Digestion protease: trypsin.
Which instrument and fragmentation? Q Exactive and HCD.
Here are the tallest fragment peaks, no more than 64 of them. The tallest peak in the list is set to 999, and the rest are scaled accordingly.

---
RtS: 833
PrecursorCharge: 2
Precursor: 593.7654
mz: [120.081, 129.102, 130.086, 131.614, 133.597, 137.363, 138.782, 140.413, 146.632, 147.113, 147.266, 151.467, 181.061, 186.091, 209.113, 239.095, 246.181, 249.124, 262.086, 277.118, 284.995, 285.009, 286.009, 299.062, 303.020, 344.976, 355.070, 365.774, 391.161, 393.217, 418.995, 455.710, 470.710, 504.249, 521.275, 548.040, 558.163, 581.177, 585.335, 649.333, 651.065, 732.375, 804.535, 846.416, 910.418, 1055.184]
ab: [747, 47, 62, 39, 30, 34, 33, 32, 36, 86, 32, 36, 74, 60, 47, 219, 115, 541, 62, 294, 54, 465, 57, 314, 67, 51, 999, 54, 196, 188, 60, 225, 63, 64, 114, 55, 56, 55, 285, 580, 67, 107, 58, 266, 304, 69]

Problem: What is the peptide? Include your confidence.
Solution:
1) FENM[Oxidation]GAQM[Oxidation]VK (prob. 0.99)

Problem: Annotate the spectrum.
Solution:
147.113 → y1+
246.181 → y2+
393.217 → y3+
521.275 → y4+
649.333 → y6+
910.418 → y8+
455.710 → y8++
277.118 → b2+
391.161 → b3+
129.102 → y1-H2O+
130.086 → y1-NH3+
504.249 → y4-NH3+
585.335 → y6-CH4SO+
732.375 → y7-CH4SO+
846.416 → y8-CH4SO+
249.124 → a2+
262.086 → internal-NM[Oxidation]
120.081 → imm(F)

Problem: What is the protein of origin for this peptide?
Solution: Chaperonin GroEL (groEL, A0A2K8UEQ2), residues 66 to 75.

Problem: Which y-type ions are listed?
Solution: y1, y2, y3, y4, y6 and y8.

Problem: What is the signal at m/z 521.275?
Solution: At m/z 521.275: y4+, corresponding to the last 4 residues (QMVK), charge 1+.

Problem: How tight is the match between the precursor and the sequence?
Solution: The error is +0.4 ppm relative to the theoretical m/z of 593.7652.